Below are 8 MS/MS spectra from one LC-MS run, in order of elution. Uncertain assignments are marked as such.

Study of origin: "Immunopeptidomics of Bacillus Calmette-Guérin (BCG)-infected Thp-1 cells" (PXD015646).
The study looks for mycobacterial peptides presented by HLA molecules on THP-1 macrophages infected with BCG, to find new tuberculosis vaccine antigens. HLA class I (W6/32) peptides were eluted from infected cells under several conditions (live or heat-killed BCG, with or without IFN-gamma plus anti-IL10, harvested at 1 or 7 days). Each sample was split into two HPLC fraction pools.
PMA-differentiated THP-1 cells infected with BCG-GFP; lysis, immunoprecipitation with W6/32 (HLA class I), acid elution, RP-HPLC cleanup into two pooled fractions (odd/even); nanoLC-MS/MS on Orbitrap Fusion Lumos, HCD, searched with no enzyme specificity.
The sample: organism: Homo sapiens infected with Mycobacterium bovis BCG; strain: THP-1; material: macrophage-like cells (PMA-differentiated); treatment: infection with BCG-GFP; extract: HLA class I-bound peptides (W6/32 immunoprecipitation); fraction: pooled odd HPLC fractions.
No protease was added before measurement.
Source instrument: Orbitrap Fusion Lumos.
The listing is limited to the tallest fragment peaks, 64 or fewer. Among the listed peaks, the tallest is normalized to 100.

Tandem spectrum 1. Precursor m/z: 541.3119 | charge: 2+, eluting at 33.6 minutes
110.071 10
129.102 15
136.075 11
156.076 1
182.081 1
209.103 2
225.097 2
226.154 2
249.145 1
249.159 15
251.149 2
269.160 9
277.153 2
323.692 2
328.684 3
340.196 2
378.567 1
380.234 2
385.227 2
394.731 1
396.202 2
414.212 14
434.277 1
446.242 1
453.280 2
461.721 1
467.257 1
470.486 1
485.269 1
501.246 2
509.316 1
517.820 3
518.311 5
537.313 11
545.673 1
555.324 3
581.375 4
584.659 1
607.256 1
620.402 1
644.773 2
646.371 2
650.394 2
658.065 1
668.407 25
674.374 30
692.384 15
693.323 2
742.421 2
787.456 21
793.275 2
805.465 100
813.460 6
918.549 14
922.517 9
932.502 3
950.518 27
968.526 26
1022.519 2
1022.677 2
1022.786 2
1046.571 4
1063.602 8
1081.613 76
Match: YLHSKLAHI [99%]
Assigned peaks: 110.071 H immonium | 136.075 Y immonium | 209.103 int AH | 225.097 int HS | 249.159 a2 | 251.149 y2-H2O | 269.160 y2 | 277.153 b2 | 340.196 y3 | 396.202 b3-H2O | 414.212 b3 | 453.280 y4 | 501.246 b4 | 581.375 y5 | 650.394 y6-H2O | 668.407 y6 | 742.421 b6 | 787.456 y7-H2O | 805.465 y7 | 813.460 b7 | 918.549 y8 | 922.517 a8 | 932.502 b8-H2O | 950.518 b8 | 1081.613 parent

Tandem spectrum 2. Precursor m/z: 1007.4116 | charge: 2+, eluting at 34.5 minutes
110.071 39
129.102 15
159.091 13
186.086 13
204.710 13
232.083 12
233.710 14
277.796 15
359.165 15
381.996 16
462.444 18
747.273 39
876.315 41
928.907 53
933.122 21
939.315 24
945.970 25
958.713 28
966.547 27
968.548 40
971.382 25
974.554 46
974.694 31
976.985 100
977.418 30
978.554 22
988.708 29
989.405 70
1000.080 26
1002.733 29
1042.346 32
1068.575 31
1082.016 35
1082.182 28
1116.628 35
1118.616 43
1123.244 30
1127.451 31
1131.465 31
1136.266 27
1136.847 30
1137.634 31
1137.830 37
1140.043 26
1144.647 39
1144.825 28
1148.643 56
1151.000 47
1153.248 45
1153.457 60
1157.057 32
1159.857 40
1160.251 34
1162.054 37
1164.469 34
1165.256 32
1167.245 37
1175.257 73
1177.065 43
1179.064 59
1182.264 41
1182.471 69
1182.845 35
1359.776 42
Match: unassigned

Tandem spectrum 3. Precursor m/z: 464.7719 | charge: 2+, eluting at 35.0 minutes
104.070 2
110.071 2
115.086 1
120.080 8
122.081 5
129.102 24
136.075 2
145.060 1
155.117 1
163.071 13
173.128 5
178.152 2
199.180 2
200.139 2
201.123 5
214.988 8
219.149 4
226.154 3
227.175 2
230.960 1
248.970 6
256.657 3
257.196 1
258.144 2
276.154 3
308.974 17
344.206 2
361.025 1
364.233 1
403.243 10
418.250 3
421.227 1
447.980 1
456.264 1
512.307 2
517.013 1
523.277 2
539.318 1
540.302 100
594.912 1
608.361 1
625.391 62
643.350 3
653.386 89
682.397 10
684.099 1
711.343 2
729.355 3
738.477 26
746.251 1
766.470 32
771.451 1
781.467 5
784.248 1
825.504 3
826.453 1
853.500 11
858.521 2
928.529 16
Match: FVRHILSG [95%]
Assigned peaks: 110.071 H immonium | 120.080 F immonium | 145.060 y2-H2O | 163.071 y2 | 173.128 int LS-CO | 199.180 int IL-CO | 201.123 int LS | 219.149 a2 | 227.175 int IL | 258.144 y3-H2O | 276.154 y3 | 364.233 int HIL | 403.243 b3 | 418.250 b7-H2O^2+ | 512.307 a4 | 523.277 b4-NH3 | 540.302 b4 | 625.391 a5 | 653.386 b5 | 682.397 y6 | 738.477 a6 | 766.470 b6 | 781.467 y7 | 825.504 a7 | 853.500 b7 | 928.529 parent

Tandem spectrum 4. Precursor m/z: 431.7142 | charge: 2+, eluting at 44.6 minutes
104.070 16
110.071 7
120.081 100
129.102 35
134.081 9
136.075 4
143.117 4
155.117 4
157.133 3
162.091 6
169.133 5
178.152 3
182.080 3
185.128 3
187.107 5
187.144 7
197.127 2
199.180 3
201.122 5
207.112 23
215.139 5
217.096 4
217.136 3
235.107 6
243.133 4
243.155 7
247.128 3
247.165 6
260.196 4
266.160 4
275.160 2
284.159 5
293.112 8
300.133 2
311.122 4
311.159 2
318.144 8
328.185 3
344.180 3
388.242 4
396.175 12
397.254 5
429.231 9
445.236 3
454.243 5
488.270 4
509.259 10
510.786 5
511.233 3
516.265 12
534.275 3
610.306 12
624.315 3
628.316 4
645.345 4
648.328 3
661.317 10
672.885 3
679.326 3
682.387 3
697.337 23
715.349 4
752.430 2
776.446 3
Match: none found

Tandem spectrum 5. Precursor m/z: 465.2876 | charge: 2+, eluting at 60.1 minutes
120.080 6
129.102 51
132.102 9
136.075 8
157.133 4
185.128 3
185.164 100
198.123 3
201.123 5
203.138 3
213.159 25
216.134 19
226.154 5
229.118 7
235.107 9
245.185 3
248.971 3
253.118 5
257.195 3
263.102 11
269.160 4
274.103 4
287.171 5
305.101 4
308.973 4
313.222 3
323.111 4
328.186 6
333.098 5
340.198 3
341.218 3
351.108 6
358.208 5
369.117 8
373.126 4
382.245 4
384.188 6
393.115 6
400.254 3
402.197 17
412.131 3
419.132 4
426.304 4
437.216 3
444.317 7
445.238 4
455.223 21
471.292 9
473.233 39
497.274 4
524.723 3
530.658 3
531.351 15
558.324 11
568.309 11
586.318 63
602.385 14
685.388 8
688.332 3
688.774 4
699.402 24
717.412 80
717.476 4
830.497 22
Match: VLDASKALL [95%]
Assigned peaks: 132.102 y1 | 157.133 int AL-CO | 185.128 int AL | 185.164 a2 | 198.123 int SK-H2O | 201.123 int LD-CO | 213.159 b2 | 216.134 int SK | 229.118 int LD | 245.185 y2 | 269.160 int ASK-H2O | 274.103 int DAS | 287.171 int ASK | 313.222 int KAL | 328.186 b3 | 358.208 int ASKA | 400.254 int SKAL | 402.197 int DASK | 426.304 y4-H2O | 444.317 y4 | 531.351 y5 | 602.385 y6 | 685.388 b7 | 699.402 y7-H2O | 717.412 y7 | 830.497 y8

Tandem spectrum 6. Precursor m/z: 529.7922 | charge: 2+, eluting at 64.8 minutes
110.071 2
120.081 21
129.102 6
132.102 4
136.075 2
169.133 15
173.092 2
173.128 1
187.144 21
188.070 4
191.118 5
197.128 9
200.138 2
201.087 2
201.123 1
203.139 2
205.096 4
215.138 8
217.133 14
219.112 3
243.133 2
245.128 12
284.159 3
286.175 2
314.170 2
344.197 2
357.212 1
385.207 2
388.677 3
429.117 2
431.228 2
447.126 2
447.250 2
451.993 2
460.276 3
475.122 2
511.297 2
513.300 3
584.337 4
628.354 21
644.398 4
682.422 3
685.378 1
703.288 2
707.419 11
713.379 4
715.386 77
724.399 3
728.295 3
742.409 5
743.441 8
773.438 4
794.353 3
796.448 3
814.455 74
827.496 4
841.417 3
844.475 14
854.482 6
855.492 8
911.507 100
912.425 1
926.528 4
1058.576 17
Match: FPVSPRAVW [95%]
Assigned peaks: 120.081 F immonium | 169.133 int PV-CO | 197.128 int PV | 205.096 y1 | 217.133 a2 | 245.128 b2 | 284.159 int PVS | 344.197 b3 | 431.228 b4 | 447.250 y8-H2O^2+ | 628.354 y5 | 715.386 y6 | 796.448 y7-H2O | 814.455 y7 | 854.482 b8 | 911.507 y8 | 1058.576 parent

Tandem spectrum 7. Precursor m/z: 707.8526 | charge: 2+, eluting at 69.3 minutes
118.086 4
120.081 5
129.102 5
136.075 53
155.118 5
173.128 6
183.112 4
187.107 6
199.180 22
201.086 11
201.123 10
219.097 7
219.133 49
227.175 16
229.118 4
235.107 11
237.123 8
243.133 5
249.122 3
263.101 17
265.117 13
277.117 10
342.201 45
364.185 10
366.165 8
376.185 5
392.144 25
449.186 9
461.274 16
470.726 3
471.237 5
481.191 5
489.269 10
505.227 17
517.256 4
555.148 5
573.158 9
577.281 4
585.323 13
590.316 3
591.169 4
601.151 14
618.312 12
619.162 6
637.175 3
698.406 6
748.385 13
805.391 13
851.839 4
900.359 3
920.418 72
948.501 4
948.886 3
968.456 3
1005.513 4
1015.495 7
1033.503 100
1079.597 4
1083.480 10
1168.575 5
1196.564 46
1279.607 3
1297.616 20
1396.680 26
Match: no peptide assigned

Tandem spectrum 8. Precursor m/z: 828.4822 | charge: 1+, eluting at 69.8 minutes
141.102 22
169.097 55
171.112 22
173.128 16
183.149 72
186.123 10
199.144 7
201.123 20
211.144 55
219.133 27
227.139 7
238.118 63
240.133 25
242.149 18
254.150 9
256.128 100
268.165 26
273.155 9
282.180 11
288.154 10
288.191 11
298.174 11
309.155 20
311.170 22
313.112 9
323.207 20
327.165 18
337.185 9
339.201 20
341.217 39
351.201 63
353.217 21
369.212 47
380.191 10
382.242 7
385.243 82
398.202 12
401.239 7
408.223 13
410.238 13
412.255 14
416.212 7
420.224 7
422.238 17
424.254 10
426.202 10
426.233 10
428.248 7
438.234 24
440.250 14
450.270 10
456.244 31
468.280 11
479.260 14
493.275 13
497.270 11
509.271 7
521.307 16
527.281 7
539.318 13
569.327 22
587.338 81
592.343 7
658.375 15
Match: VAAPASLSL [95%]
Assigned peaks: 171.112 b2 | 201.123 y2-H2O | 219.133 y2 | 242.149 b3 | 339.201 b4 | 382.242 a5 | 401.239 y4-H2O | 410.238 b5 | 479.260 b6-H2O | 497.270 b6 | 569.327 y6-H2O | 587.338 y6 | 592.343 b7-H2O | 658.375 y7